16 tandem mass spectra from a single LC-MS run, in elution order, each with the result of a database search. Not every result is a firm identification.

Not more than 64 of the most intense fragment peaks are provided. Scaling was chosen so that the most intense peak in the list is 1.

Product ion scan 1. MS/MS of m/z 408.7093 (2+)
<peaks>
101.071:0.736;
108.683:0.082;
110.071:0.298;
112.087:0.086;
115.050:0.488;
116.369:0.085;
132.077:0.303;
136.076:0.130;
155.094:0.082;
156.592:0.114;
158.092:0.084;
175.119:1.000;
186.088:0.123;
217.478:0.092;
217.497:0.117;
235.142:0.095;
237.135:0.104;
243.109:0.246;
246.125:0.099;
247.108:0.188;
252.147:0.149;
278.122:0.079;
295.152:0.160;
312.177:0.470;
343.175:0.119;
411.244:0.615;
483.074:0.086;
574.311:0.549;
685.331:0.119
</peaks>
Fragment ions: 175.119 [y1] | 312.177 [y2] | 411.244 [y3] | 574.311 [y4] | 115.050 [b2] | 243.109 [b3] | 158.092 [y1-17] | 295.152 [y2-17] | 343.175 [y5-17^2+] | 186.088 [GQ internal] | 237.135 [VH internal] | 101.071 [immonium Q] | 110.071 [immonium H] | 112.087 [immonium R-17] | 136.076 [immonium Y]
Ranking: {"GGQYVHR": "confident"}
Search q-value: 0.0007
From protein: GMP synthase [glutamine-hydrolyzing] subunit A (guaAA, Q58970)
Specificity: one end was not made by the enzyme
Order not shown by the fragments: none

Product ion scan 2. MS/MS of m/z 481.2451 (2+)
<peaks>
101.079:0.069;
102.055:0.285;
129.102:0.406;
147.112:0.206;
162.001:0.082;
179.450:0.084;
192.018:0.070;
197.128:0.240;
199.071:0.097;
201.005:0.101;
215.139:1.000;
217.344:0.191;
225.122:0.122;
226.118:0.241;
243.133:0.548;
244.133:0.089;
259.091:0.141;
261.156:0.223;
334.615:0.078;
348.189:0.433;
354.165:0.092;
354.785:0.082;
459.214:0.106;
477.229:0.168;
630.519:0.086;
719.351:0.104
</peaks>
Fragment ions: 147.112 [y1] | 261.156 [y2] | 348.189 [y3] | 477.229 [y4] | 719.351 [y6] | 243.133 [b2] | 129.102 [y1-18] | 244.133 [y2-17] | 459.214 [y4-18] | 225.122 [b2-18] | 354.165 [b3-18] | 215.139 [a2] | 259.091 [EE internal] | 102.055 [immonium E]
Ranking: {"LEEIESNK": "confident"}
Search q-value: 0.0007
From protein: GMP synthase [glutamine-hydrolyzing] subunit A (guaAA, Q58970)
Specificity: one end was not made by the enzyme
Order not shown by the fragments: L1-E2, E3-I4

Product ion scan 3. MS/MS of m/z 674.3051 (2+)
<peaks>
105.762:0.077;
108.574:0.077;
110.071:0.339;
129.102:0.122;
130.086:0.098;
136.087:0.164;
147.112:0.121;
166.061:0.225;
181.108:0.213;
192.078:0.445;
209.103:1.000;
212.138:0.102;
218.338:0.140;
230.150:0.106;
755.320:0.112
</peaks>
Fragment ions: 147.112 [y1] | 209.103 [b2] | 755.320 [b7] | 129.102 [y1-18] | 130.086 [y1-17] | 230.150 [y2-64] | 181.108 [a2] | 110.071 [immonium H]
Ranking: {"AHSDICQVEAM[Oxidation]K": "probable"}
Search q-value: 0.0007
From protein: GMP synthase [glutamine-hydrolyzing] subunit A (guaAA, Q58970)
Specificity: one end was not made by the enzyme
Order not shown by the fragments: A1-H2, S3-Q7, V8-M11

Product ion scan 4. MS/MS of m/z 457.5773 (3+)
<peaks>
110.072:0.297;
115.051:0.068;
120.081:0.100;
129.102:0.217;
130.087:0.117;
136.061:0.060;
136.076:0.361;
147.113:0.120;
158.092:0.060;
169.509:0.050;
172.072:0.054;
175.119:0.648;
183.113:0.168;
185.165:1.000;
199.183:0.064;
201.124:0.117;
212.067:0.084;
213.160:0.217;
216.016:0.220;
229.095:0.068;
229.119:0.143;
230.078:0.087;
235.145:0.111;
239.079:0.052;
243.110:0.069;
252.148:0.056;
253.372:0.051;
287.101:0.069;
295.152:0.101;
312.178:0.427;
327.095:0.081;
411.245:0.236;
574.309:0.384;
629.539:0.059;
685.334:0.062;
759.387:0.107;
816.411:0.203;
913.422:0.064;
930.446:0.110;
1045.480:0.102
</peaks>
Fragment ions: 175.119 [y1] | 312.178 [y2] | 411.245 [y3] | 574.309 [y4] | 759.387 [y6] | 816.411 [y7] | 930.446 [y8] | 1045.480 [y9] | 213.160 [b2] | 158.092 [y1-17] | 295.152 [y2-17] | 685.334 [y5-17] | 913.422 [y8-17] | 185.165 [a2] | 115.051 [GG internal] | 172.072 [NG internal] | 201.124 [LD-28 internal] | 229.095 [NGG internal] | 229.119 [LD internal] | 230.078 [DN internal] | 243.110 [GGQ internal] | 287.101 [DNG internal] | 110.072 [immonium H] | 136.076 [immonium Y]
Ranking: {"VILDNGGQYVHR": "confident"}
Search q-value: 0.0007
From protein: GMP synthase [glutamine-hydrolyzing] subunit A (guaAA, Q58970)
Specificity: one end was not made by the enzyme
Order not shown by the fragments: V1-I2, G7-Q8

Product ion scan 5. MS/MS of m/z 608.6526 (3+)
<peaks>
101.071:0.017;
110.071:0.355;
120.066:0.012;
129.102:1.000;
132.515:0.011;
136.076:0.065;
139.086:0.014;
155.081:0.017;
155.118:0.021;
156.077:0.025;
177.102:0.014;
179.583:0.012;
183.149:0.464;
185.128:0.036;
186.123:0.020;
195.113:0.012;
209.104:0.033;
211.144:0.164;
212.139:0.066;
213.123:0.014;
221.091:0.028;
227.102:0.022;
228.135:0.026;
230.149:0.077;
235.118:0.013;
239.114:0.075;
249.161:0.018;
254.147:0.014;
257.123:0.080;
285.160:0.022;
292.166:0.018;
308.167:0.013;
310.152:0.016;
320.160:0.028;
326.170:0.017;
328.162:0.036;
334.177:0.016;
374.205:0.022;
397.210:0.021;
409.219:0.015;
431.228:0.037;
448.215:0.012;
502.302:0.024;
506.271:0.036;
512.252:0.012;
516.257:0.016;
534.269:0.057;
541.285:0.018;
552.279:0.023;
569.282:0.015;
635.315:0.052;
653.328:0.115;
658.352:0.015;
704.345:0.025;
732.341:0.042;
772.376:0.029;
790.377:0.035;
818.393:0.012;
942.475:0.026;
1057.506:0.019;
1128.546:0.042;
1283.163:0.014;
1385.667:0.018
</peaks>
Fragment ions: 120.066 [y1] | 257.123 [y2] | 328.162 [y3] | 653.328 [y6] | 790.377 [y7] | 230.149 [b2] | 239.114 [y2-18] | 310.152 [y3-18] | 409.219 [y4-18] | 635.315 [y6-18] | 772.376 [y7-18] | 212.139 [b2-18] | 213.123 [b2-17] | 320.160 [YGV internal] | 326.170 [PEV internal] | 334.177 [IYG internal] | 374.205 [PIY internal] | 397.210 [PEVA internal] | 431.228 [PIYG internal] | 502.302 [KPIY internal] | 534.269 [PEVAH internal] | 658.352 [PIYGVQ internal] | 101.071 [immonium Q] | 110.071 [immonium H] | 136.076 [immonium Y]
Ranking: {"TKPIYGVQFHPEVAHT": "probable"}
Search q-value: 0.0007
From protein: GMP synthase [glutamine-hydrolyzing] subunit A (guaAA, Q58970)
Specificity: one end was not made by the enzyme
Order not shown by the fragments: T1-K2, P3-F9, P11-V13

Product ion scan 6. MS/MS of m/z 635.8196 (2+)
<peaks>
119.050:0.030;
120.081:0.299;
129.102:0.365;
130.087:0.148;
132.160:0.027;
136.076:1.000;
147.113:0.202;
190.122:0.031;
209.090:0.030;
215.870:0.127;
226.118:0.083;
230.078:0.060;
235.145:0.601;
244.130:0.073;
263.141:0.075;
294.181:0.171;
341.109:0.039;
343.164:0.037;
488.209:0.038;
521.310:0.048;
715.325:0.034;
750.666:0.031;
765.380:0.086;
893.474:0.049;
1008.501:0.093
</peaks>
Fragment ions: 147.113 [y1] | 294.181 [y2] | 765.380 [y6] | 893.474 [y7] | 1008.501 [y8] | 263.141 [b2] | 129.102 [y1-18] | 130.087 [y1-17] | 235.145 [a2] | 230.078 [ND internal] | 244.130 [DK internal] | 343.164 [NDL internal] | 120.081 [immonium F] | 136.076 [immonium Y]
Ranking: {"YVDKENDLFK": "confident"}
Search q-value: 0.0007
From protein: GMP synthase [glutamine-hydrolyzing] subunit A (guaAA, Q58970)
Specificity: one end was not made by the enzyme
Order not shown by the fragments: Y1-V2, E5-L8

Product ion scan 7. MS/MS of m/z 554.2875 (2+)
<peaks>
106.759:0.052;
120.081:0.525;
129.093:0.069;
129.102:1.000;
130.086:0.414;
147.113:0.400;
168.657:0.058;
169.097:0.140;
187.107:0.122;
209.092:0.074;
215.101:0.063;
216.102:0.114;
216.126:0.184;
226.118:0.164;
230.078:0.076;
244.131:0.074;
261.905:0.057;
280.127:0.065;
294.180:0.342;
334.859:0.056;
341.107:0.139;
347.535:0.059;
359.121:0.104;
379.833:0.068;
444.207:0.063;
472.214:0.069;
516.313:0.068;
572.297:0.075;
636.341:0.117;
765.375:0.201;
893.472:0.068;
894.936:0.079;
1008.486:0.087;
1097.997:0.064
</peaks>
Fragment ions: 147.113 [y1] | 294.180 [y2] | 636.341 [y5] | 765.375 [y6] | 893.472 [y7] | 1008.486 [y8] | 215.101 [b2] | 129.102 [y1-18] | 130.086 [y1-17] | 187.107 [a2] | 230.078 [ND internal] | 341.107 [END-18 internal] | 359.121 [END internal] | 120.081 [immonium F]
Ranking: {"VDKENDLFK": "confident"}
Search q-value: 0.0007
From protein: GMP synthase [glutamine-hydrolyzing] subunit A (guaAA, Q58970)
Specificity: one end was not made by the enzyme
Order not shown by the fragments: N5-L7

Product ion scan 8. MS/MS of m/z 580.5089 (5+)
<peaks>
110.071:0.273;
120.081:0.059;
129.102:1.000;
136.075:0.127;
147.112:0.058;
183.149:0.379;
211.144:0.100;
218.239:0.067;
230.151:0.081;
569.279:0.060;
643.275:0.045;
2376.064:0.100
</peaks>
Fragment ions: 147.112 [y1] | 230.151 [b2] | 129.102 [y1-18] | 110.071 [immonium H] | 120.081 [immonium F] | 136.075 [immonium Y]
Ranking: {"KTKPIYGVQFHPEVAHTEYGNEILK": "possible"}

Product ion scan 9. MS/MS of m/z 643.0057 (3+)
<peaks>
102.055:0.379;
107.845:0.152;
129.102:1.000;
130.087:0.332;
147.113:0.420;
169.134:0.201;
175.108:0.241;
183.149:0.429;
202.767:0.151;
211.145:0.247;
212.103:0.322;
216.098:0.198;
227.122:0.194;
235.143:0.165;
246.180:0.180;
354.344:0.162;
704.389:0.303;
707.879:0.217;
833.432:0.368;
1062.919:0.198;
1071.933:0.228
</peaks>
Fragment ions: 147.113 [y1] | 246.180 [y2] | 704.389 [y6] | 833.432 [y7] | 707.879 [y12^2+] | 129.102 [y1-18] | 130.087 [y1-17] | 169.134 [a2] | 102.055 [immonium E]
Ranking: {"VPNTTPLEEIESNKEVK": "probable"}
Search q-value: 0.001
From protein: GMP synthase [glutamine-hydrolyzing] subunit A (guaAA, Q58970)
Specificity: one end was not made by the enzyme
Order not shown by the fragments: V1-T5, P6-I10, S12-E15

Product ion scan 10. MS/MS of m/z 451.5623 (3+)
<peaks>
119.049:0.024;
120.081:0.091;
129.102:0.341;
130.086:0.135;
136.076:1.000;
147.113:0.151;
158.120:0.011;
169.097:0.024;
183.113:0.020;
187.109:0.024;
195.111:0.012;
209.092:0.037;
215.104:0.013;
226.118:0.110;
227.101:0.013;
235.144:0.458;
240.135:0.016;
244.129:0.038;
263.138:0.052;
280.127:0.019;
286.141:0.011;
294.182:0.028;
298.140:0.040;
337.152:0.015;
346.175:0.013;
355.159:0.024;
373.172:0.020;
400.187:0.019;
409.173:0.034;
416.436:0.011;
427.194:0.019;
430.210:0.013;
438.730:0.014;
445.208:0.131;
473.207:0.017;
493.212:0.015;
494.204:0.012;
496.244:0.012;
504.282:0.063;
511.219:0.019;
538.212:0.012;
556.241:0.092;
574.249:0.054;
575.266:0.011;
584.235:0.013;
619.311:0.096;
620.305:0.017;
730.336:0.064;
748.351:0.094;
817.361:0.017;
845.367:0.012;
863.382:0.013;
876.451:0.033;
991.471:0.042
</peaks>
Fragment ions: 147.113 [y1] | 294.182 [y2] | 619.311 [y5] | 748.351 [y6] | 876.451 [y7] | 438.730 [y7^2+] | 991.471 [y8] | 496.244 [y8^2+] | 263.138 [b2] | 129.102 [y1-18] | 130.086 [y1-17] | 504.282 [y4-18] | 730.336 [y6-18] | 430.210 [y7-17^2+] | 235.144 [a2] | 187.109 [VD-28 internal] | 215.104 [VD internal] | 244.129 [DK internal] | 337.152 [KEN[Ammonia-loss]-18 internal] | 355.159 [KEN[Ammonia-loss] internal] | 373.172 [DKE internal] | 473.207 [N[Ammonia-loss]DLF internal] | 120.081 [immonium F] | 136.076 [immonium Y]
Ranking: {"VYVDKEN[Ammonia-loss]DLFK": "likely"}

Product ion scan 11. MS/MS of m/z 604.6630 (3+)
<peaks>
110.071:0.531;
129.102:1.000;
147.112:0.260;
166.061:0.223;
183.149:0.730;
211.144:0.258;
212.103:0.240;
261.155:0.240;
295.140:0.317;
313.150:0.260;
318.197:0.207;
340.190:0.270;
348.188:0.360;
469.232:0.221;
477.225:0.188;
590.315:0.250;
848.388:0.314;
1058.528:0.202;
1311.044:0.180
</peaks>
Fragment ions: 147.112 [y1] | 261.155 [y2] | 348.188 [y3] | 477.225 [y4] | 590.315 [y5] | 848.388 [y7] | 1058.528 [y9] | 129.102 [y1-18] | 211.144 [b4-17^2+] | 318.197 [b6-18^2+] | 295.140 [PNT-18 internal] | 313.150 [PNT internal]
Ranking: {"KIVPNTTPLEEIESNK": "probable"}
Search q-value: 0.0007
From protein: GMP synthase [glutamine-hydrolyzing] subunit A (guaAA, Q58970)
Specificity: one end was not made by the enzyme
Order not shown by the fragments: K1-T7, P8-L9

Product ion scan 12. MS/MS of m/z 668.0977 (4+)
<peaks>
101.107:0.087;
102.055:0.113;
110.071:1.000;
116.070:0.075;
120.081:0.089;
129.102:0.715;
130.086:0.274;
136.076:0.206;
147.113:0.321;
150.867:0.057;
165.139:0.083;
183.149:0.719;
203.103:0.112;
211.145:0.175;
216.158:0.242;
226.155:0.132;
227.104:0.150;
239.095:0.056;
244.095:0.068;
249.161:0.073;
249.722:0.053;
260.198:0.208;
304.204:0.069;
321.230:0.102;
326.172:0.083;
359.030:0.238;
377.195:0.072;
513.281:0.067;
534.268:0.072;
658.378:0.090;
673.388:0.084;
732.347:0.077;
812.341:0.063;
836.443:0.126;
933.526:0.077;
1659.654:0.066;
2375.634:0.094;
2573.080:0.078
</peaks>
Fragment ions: 147.113 [y1] | 260.198 [y2] | 673.388 [y6] | 836.443 [y7] | 226.155 [b2] | 933.526 [b8] | 129.102 [y1-18] | 130.086 [y1-17] | 321.230 [b3-18] | 101.107 [a1] | 183.149 [PI-28 internal] | 211.145 [PI internal] | 227.104 [PE internal] | 244.095 [NE internal] | 326.172 [PEV internal] | 534.268 [PEVAH internal] | 102.055 [immonium E] | 110.071 [immonium H] | 120.081 [immonium F] | 136.076 [immonium Y]
Ranking: {"KPIYGVQFHPEVAHTEYGNEILK": "probable"}
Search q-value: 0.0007
From protein: GMP synthase [glutamine-hydrolyzing] subunit A (guaAA, Q58970)
Specificity: one end was not made by the enzyme
Order not shown by the fragments: K1-P2, I3-F8, H9-E16, G18-I21

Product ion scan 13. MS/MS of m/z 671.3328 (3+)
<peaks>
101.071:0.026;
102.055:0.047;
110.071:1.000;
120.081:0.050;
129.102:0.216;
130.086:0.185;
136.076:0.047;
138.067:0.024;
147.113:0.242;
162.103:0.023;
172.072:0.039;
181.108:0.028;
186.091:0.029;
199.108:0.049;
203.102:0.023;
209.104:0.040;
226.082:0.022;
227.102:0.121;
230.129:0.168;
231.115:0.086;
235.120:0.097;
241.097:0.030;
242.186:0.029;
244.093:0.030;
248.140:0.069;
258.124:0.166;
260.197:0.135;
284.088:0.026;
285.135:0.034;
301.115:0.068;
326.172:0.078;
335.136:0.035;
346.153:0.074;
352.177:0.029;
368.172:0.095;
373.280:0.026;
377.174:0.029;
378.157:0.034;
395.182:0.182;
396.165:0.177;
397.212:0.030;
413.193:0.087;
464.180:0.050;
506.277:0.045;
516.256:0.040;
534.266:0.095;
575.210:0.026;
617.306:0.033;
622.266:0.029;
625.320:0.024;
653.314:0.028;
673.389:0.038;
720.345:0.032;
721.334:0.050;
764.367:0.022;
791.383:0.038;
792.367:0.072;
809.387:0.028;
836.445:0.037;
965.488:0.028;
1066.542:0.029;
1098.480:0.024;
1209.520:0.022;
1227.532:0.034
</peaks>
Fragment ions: 147.113 [y1] | 260.197 [y2] | 373.280 [y3] | 673.389 [y6] | 836.445 [y7] | 965.488 [y8] | 1066.542 [y9] | 413.193 [b3] | 809.387 [b7] | 129.102 [y1-18] | 130.086 [y1-17] | 242.186 [y2-18] | 258.124 [b2-18] | 395.182 [b3-18] | 396.165 [b3-17] | 622.266 [b5-17] | 720.345 [b6-18] | 721.334 [b6-17] | 791.383 [b7-18] | 792.367 [b7-17] | 101.071 [a1] | 248.140 [a2] | 172.072 [GN internal] | 181.108 [AH-28 internal] | 199.108 [PE-28 internal] | 209.104 [AH internal] | 226.082 [NE-18 internal] | 227.102 [PE internal] | 235.120 [HP internal] | 244.093 [NE internal] | 285.135 [FH internal] | 301.115 [GNE internal] | 326.172 [PEV internal] | 335.136 [YGN internal] | 464.180 [EYGN internal] | 534.266 [PEVAH internal] | 102.055 [immonium E] | 110.071 [immonium H] | 120.081 [immonium F] | 136.076 [immonium Y]
Ranking: {"QFHPEVAHTEYGNEILK": "confident"}
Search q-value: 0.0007
From protein: GMP synthase [glutamine-hydrolyzing] subunit A (guaAA, Q58970)
Specificity: one end was not made by the enzyme
Order not shown by the fragments: Q1-H3, P4-A7, G12-E14

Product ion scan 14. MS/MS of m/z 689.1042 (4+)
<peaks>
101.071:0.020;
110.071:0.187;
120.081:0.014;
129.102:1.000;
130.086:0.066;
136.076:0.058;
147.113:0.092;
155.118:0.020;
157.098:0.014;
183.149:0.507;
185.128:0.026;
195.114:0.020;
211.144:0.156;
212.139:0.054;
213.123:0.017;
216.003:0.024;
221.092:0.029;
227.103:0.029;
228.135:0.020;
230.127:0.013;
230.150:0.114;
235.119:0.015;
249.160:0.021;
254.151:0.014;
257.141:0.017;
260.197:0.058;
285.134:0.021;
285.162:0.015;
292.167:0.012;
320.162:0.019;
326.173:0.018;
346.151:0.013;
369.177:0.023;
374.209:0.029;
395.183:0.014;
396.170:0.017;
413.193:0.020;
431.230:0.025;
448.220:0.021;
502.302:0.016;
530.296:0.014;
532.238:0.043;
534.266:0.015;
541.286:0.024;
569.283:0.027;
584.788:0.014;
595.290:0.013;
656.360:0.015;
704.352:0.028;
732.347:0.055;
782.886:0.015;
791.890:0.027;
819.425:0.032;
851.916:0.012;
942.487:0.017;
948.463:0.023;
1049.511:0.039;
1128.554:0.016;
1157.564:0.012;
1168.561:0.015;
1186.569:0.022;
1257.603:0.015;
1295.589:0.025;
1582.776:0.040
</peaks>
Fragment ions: 147.113 [y1] | 260.197 [y2] | 656.360 [y6] | 819.425 [y7] | 948.463 [y8] | 1049.511 [y9] | 1186.569 [y10] | 1257.603 [y11] | 1582.776 [y14] | 791.890 [y14^2+] | 1157.564 [y20^2+] | 230.150 [b2] | 129.102 [y1-18] | 130.086 [y1-17] | 1168.561 [y10-18] | 584.788 [y10-18^2+] | 782.886 [y14-18^2+] | 851.916 [y15-17^2+] | 212.139 [b2-18] | 213.123 [b2-17] | 320.162 [YGV internal] | 326.173 [PEV internal] | 374.209 [PIY internal] | 413.193 [QFH internal] | 431.230 [PIYG internal] | 448.220 [YGVQ internal] | 502.302 [KPIY internal] | 530.296 [PIYGV internal] | 534.266 [PEVAH internal] | 101.071 [immonium Q] | 110.071 [immonium H] | 120.081 [immonium F] | 136.076 [immonium Y]
Ranking: {"TKPIYGVQFHPEVAHTEYGN[Ammonia-loss]EILK": "unlikely"}

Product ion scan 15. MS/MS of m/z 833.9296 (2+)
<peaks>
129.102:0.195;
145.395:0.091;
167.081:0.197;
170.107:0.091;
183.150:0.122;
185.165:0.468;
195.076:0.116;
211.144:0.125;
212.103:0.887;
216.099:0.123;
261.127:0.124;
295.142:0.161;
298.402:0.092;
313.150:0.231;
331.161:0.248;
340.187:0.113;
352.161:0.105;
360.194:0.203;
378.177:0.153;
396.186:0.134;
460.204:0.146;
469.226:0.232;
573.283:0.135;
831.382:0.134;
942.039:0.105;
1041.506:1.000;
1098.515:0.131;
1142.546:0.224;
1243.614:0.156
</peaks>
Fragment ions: 331.161 [y3] | 460.204 [y4] | 573.283 [y5] | 831.382 [y7] | 1041.506 [y9] | 1142.546 [y10] | 1243.614 [y11] | 129.102 [y1-18] | 313.150 [y3-18] | 185.165 [a2] | 183.150 [PL-28 internal] | 211.144 [PL internal] | 212.103 [PN internal] | 216.099 [NT internal] | 340.187 [PLE internal] | 469.226 [PLEE internal]
Ranking: {"IVPNTTPLEEIESN[Ammonia-loss]K": "likely"}

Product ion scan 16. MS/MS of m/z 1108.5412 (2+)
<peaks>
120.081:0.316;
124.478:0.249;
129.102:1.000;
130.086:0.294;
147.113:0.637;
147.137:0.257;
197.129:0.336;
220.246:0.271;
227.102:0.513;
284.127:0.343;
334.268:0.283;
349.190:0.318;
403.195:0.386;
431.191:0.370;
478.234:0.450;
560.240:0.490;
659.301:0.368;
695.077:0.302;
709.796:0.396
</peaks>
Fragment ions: 147.113 [y1] | 349.190 [y3] | 478.234 [y4] | 197.129 [b2] | 659.301 [b6] | 129.102 [y1-18] | 130.086 [y1-17] | 431.191 [PEGF internal] | 120.081 [immonium F]
Ranking: {"VPEGFEILAHSDICQVEAMK": "likely"}

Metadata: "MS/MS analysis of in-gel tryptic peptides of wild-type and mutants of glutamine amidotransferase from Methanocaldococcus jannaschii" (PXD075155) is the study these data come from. The biological source of the sample is Methanocaldococcus jannaschii. The study asks which residues near Asn109 catalyse its conversion to a stable succinimide in Methanocaldococcus jannaschii glutamine amidotransferase (MjGATase). Wild-type and single and double point-mutant proteins were purified, digested in-gel with trypsin and analysed by LC-MS/MS. The goal was to measure the proportions of intact Asn109, succinimide and Asp/isoAsp forms. Conditions of this sample: material: purified recombinant glutamine amidotransferase, in-gel tryptic peptides; genotype: D110N substitution. Digest: trypsin. Instrument: Q Exactive HF.